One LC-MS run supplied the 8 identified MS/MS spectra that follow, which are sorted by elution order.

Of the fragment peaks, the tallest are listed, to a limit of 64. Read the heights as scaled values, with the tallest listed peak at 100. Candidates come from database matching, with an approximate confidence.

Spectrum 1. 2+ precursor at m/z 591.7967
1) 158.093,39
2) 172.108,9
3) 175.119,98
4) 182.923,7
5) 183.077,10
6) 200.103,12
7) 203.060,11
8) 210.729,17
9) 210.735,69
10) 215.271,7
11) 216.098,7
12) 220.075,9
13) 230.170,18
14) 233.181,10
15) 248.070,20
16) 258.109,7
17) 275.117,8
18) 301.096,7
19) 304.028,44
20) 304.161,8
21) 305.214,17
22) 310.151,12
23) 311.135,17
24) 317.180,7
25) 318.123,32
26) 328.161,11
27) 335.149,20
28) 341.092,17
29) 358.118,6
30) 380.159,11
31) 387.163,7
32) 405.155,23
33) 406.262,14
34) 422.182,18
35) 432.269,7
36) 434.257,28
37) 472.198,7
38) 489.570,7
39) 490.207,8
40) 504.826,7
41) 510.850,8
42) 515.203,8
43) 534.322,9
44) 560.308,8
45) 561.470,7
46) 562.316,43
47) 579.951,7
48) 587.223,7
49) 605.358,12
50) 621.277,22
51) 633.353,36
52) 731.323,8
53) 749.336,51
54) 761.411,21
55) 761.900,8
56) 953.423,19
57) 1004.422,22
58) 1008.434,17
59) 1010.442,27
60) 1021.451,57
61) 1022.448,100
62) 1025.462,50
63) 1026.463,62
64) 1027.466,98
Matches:
* [+304.2071]-EQAQSC[+57.0215]R: 99%
Formula: C40[13C]7H80N14[15N]2O17S
Bond coverage: 6 of 6
Residues whose order the peaks leave open: none
Peak assignments: 158.093 = y1-NH3; 175.119 = y1; 305.214 = intact tag; 318.123 = y2-NH3; 328.161 = internal QAQ; 335.149 = y2; 405.155 = y3-NH3; 406.262 = a1; 422.182 = y3; 434.257 = b1; 534.322 = a2; 562.316 = b2; 605.358 = a3; 621.277 = y5; 633.353 = b3; 731.323 = y6-H2O; 749.336 = y6; 761.411 = b4

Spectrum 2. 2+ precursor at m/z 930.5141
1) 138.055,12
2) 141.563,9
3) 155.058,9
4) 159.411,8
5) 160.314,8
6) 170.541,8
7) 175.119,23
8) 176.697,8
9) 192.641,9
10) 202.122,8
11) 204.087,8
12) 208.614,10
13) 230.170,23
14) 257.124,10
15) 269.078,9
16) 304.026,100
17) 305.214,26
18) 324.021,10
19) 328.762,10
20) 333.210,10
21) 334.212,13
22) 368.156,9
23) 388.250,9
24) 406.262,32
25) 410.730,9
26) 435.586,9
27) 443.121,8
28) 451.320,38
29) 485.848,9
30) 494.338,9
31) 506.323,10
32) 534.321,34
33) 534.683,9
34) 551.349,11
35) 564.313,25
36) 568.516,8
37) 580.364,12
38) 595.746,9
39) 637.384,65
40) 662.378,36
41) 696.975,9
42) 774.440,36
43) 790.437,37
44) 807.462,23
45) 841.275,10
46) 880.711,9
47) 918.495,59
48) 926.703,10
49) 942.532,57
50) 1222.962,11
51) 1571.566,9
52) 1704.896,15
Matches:
* [+304.2071]-TQQQQPAHGEK[+304.2071]: 99%
Formula: C67[13C]14H132N20[15N]4O25
Bond coverage: 9 of 10
Residues whose order the peaks leave open: P6-A7
Peak assignments: 257.124 = internal QQ; 305.214 = intact tag; 406.262 = b1; 451.320 = y1; 506.323 = a2; 534.321 = b2; 580.364 = y2; 637.384 = y3; 662.378 = b3; 774.440 = y4; 790.437 = b4; 918.495 = b5; 942.532 = y6

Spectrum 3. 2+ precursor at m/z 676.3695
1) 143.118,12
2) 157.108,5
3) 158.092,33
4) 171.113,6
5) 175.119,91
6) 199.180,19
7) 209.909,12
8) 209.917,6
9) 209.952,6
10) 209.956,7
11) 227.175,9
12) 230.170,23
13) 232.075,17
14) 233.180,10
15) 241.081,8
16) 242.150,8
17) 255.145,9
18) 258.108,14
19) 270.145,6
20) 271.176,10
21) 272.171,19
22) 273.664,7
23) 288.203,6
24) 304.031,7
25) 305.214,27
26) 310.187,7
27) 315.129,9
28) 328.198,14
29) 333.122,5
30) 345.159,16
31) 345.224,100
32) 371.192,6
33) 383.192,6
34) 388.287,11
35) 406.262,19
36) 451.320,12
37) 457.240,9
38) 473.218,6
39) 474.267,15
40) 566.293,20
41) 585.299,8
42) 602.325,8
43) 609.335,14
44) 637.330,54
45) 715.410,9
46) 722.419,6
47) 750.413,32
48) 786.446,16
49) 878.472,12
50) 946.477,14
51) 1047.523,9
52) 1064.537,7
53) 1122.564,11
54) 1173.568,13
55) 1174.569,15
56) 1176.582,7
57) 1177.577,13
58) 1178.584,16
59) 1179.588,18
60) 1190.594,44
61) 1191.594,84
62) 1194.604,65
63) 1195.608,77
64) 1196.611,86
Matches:
* [+304.2071]-TC[+57.0215]ALQEGLR: 99%
Formula: C50[13C]7H99N15[15N]2O18S
Bond coverage: 8 of 8
Source protein: Formimidoyltransferase-cyclodeaminase (Ftcd, O88618)
Protein's organism: Rattus norvegicus
Residues whose order the peaks leave open: none
Peak assignments: 157.108 = y1-H2O; 158.092 = y1-NH3; 175.119 = y1; 271.176 = y2-NH3; 288.203 = y2; 305.214 = intact tag; 315.129 = internal QEG; 328.198 = y3-NH3; 345.159 = internal C[+57.0215]AL; 345.224 = y3; 371.192 = internal LQE; 406.262 = b1; 457.240 = y4-NH3; 473.218 = internal C[+57.0215]ALQ; 474.267 = y4; 566.293 = b2; 585.299 = y5-NH3; 602.325 = y5; 609.335 = a3; 637.330 = b3; 715.410 = y6; 722.419 = a4; 750.413 = b4; 786.446 = y7; 878.472 = b5; 946.477 = y8; 1064.537 = b7

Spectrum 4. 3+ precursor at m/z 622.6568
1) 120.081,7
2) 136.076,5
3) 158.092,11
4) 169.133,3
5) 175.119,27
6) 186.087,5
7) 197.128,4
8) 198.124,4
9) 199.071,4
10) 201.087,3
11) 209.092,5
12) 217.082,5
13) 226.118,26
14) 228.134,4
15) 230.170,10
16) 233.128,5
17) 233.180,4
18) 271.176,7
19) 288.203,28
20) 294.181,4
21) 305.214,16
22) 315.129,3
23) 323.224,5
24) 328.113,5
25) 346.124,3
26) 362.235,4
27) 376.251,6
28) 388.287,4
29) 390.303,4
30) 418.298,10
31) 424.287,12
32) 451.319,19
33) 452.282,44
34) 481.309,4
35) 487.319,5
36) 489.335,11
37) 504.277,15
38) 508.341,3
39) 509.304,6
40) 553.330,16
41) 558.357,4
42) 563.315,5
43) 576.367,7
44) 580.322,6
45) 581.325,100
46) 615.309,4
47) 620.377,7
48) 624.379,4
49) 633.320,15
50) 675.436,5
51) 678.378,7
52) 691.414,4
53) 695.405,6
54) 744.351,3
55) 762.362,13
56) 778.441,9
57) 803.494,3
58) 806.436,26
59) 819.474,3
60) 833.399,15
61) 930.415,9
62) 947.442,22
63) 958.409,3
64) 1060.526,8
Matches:
* [+304.2071]-FEPQINAEESEIR: 99%
Formula: C75[13C]7H129N19[15N]2O28
Bond coverage: 11 of 12
Source protein: Glycerol kinase (Gk, Q63060)
Protein's organism: Rattus norvegicus
Residues whose order the peaks leave open: S10-E11
Peak assignments: 120.081 = imm. F; 158.092 = y1-NH3; 175.119 = y1; 186.087 = internal NA; 198.124 = internal PQ-CO; 199.071 = internal ES-H2O; 201.087 = internal AE; 217.082 = internal ES; 226.118 = internal PQ; 228.134 = internal IN; 271.176 = y2-NH3; 288.203 = y2; 305.214 = intact tag; 315.129 = internal NAE; 328.113 = internal EES-H2O; 346.124 = internal EES; 424.287 = a1; 452.282 = b1; 504.277 = y4; 553.330 = a2; 563.315 = b2-H2O; 581.325 = b2; 615.309 = y5-H2O; 633.320 = y5; 678.378 = b3; 744.351 = y6-H2O; 762.362 = y6; 778.441 = a4; 806.436 = b4; 833.399 = y7; 930.415 = y8-NH3; 947.442 = y8; 1060.526 = y9

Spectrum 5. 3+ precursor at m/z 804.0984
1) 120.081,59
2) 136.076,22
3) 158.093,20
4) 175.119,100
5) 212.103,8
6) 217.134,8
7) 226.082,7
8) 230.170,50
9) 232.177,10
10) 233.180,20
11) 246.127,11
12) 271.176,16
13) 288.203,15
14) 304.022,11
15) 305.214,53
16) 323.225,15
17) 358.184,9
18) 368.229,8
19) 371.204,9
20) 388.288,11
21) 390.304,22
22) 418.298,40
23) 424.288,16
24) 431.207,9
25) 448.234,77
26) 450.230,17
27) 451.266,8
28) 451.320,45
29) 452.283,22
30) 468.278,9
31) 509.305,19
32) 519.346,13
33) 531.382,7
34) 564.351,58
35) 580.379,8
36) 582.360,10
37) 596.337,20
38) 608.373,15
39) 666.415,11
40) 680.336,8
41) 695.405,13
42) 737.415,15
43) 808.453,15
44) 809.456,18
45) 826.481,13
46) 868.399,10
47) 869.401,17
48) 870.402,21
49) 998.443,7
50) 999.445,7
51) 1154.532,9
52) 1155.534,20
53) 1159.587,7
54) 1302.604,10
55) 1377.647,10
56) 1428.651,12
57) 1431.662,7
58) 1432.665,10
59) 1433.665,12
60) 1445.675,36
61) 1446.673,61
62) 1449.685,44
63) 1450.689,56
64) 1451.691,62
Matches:
* [+304.2071]-LTFMEEEDK[+304.2071]DLYIR: 99%
Formula: C96[13C]14H174N20[15N]4O33S
Bond coverage: 7 of 13
Residues whose order the peaks leave open: M4-D10
Peak assignments: 120.081 = imm. F; 136.076 = imm. Y; 158.093 = y1-NH3; 175.119 = y1; 271.176 = y2-NH3; 288.203 = y2; 305.214 = intact tag; 390.304 = a1; 418.298 = b1; 451.266 = y3; 519.346 = b2; 564.351 = y4; 666.415 = b3
Another precursor seems to contribute: [+304.2071]-FGVEAFSDC[+57.0215]LR/2 at m/z 802.91, with 448.234 = y3; 509.305 = b2; 608.373 = b3; 737.415 = b4; 808.453 = b5; 868.399 = y7

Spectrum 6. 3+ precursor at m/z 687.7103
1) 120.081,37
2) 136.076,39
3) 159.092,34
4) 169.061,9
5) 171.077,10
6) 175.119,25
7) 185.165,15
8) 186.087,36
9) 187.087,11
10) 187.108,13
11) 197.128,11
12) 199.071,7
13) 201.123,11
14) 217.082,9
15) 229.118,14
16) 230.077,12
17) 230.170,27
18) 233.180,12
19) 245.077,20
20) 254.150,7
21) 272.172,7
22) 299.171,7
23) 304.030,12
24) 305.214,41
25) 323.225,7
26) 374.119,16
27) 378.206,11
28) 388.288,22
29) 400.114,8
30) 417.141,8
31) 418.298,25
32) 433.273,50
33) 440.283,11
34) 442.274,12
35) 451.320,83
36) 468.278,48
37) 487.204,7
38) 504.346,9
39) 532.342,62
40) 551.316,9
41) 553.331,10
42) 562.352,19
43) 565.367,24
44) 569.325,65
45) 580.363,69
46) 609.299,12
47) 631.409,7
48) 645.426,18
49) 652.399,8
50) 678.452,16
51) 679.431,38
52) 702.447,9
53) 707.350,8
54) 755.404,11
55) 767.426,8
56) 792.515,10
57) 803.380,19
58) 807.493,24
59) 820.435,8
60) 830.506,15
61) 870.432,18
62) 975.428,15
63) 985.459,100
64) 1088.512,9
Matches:
* [+304.2071]-YTWDDVGQLVEK[+304.2071]: 99%
Formula: C82[13C]14H147N17[15N]4O28
Bond coverage: 9 of 11
Source protein: Glycogen debranching enzyme (Agl, A6HVA9)
Protein's organism: Rattus norvegicus
Residues whose order the peaks leave open: V6-Q8
Peak assignments: 136.076 = imm. Y; 159.092 = imm. W; 186.087 = internal GQ; 201.123 = internal VE-CO; 229.118 = internal VE; 299.171 = internal GQL; 305.214 = intact tag; 417.141 = internal WDD; 440.283 = a1; 451.320 = y1; 468.278 = b1; 551.316 = b2-H2O; 562.352 = y2-H2O; 569.325 = b2; 580.363 = y2; 679.431 = y3; 755.404 = b3; 792.515 = y4; 870.432 = b4; 985.459 = b5

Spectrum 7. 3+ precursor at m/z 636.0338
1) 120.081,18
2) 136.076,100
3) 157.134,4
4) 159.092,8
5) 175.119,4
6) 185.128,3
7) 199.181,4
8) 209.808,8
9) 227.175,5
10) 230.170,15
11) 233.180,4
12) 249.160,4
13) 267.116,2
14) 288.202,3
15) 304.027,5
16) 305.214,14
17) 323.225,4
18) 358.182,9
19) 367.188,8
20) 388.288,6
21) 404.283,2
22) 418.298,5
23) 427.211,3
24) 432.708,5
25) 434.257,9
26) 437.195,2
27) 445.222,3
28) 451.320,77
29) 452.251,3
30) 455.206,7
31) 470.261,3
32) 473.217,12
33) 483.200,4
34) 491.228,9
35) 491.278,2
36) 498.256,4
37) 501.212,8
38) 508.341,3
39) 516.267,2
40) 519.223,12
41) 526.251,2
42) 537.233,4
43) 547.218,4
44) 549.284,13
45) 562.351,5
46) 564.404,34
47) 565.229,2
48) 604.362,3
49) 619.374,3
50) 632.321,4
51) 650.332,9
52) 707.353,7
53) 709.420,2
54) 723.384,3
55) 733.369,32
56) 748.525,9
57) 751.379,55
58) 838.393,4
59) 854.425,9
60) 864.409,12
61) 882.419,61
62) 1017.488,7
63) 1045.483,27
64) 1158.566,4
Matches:
* [+304.2071]-EDTTMYLLALK[+304.2071]: 99%
Formula: C74[13C]14H146N14[15N]4O25S
Bond coverage: 9 of 10
Source protein: Microsomal triglyceride transfer protein large subunit (Mttp, D4A1W8)
Protein's organism: Rattus norvegicus
Residues whose order the peaks leave open: L8-A9
Peak assignments: 136.076 = imm. Y; 157.134 = internal LA-CO; 185.128 = internal LA; 199.181 = internal LL-CO; 227.175 = internal LL; 305.214 = intact tag; 434.257 = b1; 451.320 = y1; 549.284 = b2; 564.404 = y2; 632.321 = b3-H2O; 650.332 = b3; 723.384 = a4; 733.369 = b4-H2O; 748.525 = y4; 751.379 = b4; 854.425 = a5; 864.409 = b5-H2O; 882.419 = b5; 1017.488 = a6; 1045.483 = b6; 1158.566 = b7

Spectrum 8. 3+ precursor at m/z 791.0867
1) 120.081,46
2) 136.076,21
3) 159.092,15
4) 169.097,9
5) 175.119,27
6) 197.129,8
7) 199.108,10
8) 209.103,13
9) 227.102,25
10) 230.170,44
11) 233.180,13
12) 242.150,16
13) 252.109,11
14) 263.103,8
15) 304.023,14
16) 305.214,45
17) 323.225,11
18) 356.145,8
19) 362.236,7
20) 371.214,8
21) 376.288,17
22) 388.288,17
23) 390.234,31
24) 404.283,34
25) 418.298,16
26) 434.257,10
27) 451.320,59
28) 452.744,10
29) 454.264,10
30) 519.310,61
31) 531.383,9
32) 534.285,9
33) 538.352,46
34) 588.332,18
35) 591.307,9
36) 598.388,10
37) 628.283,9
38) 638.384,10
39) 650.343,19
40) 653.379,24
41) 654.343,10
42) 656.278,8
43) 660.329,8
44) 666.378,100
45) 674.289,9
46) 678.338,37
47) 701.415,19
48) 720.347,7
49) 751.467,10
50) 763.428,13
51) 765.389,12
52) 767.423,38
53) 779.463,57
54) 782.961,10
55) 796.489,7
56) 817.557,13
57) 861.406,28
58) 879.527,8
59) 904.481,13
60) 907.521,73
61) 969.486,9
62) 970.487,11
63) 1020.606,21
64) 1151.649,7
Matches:
* [+304.2071]-VDFLQLMMNAHNDSK[+304.2071]: 99%
Formula: C91[13C]14H169N23[15N]4O30S2
Bond coverage: 12 of 14
Residues whose order the peaks leave open: M8-A10
Peak assignments: 120.081 = imm. F; 209.103 = internal AH; 242.150 = internal LQ; 252.109 = internal HN; 263.103 = internal DF; 305.214 = intact tag; 376.288 = a1; 404.283 = b1; 451.320 = y1; 452.744 = y5 2+; 519.310 = b2; 538.352 = y2; 638.384 = a3; 653.379 = y3; 666.378 = b3; 751.467 = a4; 767.423 = y4; 779.463 = b4; 879.527 = a5; 904.481 = y5; 907.521 = b5; 1020.606 = b6; 1151.649 = b7

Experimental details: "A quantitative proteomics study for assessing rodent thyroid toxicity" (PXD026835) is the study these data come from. The sample derives from Rattus norvegicus. Recorded for this sample: strain: Wistar (RjHan:WI), male; material: liver; fraction: 2. Protease used: trypsin. Note that the data were acquired on Q Exactive HF with HCD fragmentation.